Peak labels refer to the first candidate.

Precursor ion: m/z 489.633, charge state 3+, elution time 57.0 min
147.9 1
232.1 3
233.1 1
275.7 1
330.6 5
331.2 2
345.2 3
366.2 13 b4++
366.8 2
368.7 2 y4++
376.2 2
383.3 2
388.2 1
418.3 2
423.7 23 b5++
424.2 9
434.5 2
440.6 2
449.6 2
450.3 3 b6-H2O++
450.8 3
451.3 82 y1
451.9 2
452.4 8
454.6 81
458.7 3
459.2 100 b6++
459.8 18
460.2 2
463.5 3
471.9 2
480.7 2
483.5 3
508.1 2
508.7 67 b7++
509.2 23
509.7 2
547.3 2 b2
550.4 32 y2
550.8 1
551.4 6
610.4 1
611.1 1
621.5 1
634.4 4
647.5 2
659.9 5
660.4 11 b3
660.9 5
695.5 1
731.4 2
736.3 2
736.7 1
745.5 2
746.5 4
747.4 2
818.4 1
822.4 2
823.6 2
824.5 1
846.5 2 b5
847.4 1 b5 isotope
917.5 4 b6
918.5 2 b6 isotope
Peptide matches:
1) [TMTpro]-NQLADAVK[TMTpro] (99%)
Theoretical neutral mass: 1465.8750 Da
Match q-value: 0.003
Residues whose order the peaks leave open: N1-Q2

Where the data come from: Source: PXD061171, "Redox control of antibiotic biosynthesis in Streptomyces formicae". The analysed material came from Streptomyces formicae. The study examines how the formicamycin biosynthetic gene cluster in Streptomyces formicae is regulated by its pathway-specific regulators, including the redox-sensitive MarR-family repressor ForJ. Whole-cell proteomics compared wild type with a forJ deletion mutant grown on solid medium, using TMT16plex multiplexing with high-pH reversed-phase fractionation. Sample conditions: material: whole-cell biomass; medium: SFM agar; time: 5 days growth. Proteolysis: trypsin. The mass spectrometer used was Orbitrap Eclipse, with CID as the fragmentation method. Fragment m/z values are accurate only to about 0.5.